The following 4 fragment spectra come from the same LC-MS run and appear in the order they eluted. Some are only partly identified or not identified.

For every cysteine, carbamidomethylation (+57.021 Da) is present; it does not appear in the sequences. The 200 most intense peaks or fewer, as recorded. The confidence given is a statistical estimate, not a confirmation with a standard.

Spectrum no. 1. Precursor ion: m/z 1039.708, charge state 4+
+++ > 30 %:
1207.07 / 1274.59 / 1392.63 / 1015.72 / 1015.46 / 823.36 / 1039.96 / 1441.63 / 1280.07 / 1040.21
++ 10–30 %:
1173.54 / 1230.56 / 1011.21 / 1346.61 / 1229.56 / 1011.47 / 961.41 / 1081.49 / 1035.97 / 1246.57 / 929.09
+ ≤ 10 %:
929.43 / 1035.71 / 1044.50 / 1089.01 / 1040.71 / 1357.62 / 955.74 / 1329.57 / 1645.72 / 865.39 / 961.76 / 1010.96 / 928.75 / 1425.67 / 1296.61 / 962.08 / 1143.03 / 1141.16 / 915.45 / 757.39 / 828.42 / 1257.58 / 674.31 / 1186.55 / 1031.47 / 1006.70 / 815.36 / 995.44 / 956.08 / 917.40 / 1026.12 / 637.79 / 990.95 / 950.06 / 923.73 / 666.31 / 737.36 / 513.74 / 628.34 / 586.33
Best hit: TDRVGVEASEETPQTSSSSARPGT(ph)PSDHQSQEASQFER, very low, 20% or TDRVGVEASEETPQTSS(ph)SSARPGTPSDHQSQEASQFER, very low, 20% or TDRVGVEASEETPQTS(ph)SSSARPGTPSDHQSQEASQFER, very low, 15% or TDRVGVEASEETPQTSSS(ph)SARPGTPSDHQSQEASQFER, very low, 15%
Peak assignments for the leading candidate: 513.74 b10-H2O++, 628.34 b6, 637.79 b12++, 666.31 y5, 737.36 y6, 757.39 b7, 823.36 y14++, 828.42 b8, 915.45 b9, 961.41 y26+++, 1044.50 b10, 1081.49 y9, 1173.54 b11, 1207.07 b24-H3PO4++, 1229.56 y23-H3PO4++, 1257.58 b12-NH3, 1274.59 b12, 1280.07 y24-H3PO4++, 1329.57 y11-NH3, 1346.61 y11, 1392.63 y26-H3PO4++, 1441.63 y26++, 1645.72 y14

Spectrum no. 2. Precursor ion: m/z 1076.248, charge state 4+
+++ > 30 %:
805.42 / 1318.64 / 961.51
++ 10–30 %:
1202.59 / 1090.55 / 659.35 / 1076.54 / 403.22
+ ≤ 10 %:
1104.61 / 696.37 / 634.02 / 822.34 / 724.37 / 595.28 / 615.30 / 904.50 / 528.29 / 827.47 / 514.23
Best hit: SVPTFTVIPEGPRS(ph)PS(ph)PLM(ox)VVDNEEEPMEGVPLEQYR, very low, 15% or S(ph)VPTFTVIPEGPRSPS(ph)PLM(ox)VVDNEEEPMEGVPLEQYR, very low, 10% or S(ph)VPTFTVIPEGPRS(ph)PSPLM(ox)VVDNEEEPMEGVPLEQYR, very low, 10% or SVPT(ph)FTVIPEGPRSPS(ph)PLM(ox)VVDNEEEPMEGVPLEQYR, very low, 5%
Peak assignments for the leading candidate: 403.22 y6++, 514.23 PMEGV internal, 595.28 y4, 805.42 y6, 827.47 b8-H2O, 961.51 y8, 1090.55 y9, 1318.64 y11

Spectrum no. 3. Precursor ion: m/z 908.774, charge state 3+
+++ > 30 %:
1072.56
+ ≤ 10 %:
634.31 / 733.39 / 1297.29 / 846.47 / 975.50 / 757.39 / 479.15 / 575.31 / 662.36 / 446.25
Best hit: S(ph)PDVISSASTALSQDIPEIASEALSR, high, 85%
Calculated monoisotopic mass: 2723.2903 Da
Share of listed intensity explained: 86%
Taxon: Homo sapiens
Peak assignments: 479.15 b4, 575.31 y5, 662.36 y6, 733.39 y7, 846.47 y8, 975.50 y9, 1072.56 y10

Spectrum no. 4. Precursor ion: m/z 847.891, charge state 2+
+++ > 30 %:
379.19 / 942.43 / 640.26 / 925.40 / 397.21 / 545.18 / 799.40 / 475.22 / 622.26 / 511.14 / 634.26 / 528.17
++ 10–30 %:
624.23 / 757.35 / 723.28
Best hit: NNSNDIVNAIM(ox)ELTM, high, 85% or NNSNDIVNAIMELTM(ox), very low, 5%
Calculated monoisotopic mass: 1693.7651 Da
Share of listed intensity explained: 57%
Taxon: Homo sapiens
Peak assignments for the leading candidate: 475.22 y4-H2O, 528.17 b5-NH3, 545.18 b5, 622.26 y5-H2O, 640.26 y5, 757.35 b7, 925.40 b9-NH3, 942.43 b9

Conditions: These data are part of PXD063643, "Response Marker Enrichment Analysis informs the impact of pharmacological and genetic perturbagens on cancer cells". Sample organism: Homo sapiens. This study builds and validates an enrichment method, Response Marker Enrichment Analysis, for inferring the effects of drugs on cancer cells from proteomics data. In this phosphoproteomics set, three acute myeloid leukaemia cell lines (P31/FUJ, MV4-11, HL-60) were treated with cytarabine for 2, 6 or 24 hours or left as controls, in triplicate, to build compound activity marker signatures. Sample conditions: strain: HL-60; material: acute myeloid leukaemia cell line cells; health: acute myeloid leukaemia; treatment: cytarabine; dose: 2 µM; time: 2 h; extract: phosphopeptide enrichment (TiO2). Digestion of the proteins employed trypsin. Instrument for these spectra: Q Exactive.